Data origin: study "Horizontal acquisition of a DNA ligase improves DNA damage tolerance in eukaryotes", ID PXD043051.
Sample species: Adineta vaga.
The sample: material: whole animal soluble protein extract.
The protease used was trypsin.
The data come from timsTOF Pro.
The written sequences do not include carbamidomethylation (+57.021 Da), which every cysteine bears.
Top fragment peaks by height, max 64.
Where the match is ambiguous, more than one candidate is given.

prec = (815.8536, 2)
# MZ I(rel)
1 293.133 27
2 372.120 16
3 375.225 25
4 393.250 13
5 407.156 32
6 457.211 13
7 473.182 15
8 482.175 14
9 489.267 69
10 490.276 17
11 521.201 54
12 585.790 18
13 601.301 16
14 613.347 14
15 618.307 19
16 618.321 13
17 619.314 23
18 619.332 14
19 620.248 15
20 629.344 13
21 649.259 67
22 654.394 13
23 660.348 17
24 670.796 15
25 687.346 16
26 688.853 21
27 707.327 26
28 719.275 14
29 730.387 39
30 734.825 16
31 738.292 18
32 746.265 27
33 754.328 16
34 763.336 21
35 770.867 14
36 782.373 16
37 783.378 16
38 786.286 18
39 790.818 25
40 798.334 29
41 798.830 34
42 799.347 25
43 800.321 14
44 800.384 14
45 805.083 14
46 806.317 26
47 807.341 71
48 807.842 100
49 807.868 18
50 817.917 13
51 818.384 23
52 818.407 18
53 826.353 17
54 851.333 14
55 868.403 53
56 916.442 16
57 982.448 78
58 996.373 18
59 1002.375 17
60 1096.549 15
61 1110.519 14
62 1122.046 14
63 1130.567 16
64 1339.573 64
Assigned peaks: 375.225 is y3+; 489.267 is y4+; 618.307 is y5+; 868.403 is y7+; 982.448 is y8+; 1110.519 is y9+; 1339.573 is y11+; 407.156 is b3+; 521.201 is b4+; 649.259 is b5+; 746.265 is b6-NH3+; 996.373 is b8-NH3+; 807.341 is p-NH3++; 807.842 is p-NH3++ isotope
Leading candidate: YQDNQNSYENDIK (confident, 99%)
Modified residues: none
Chemical formula: C68H99N19O28
Error: +1.2 ppm
Intensity explained: 44%
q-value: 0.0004
Order not fixed by the main ion series: Y1-Q2, S7-Y8, D11-K13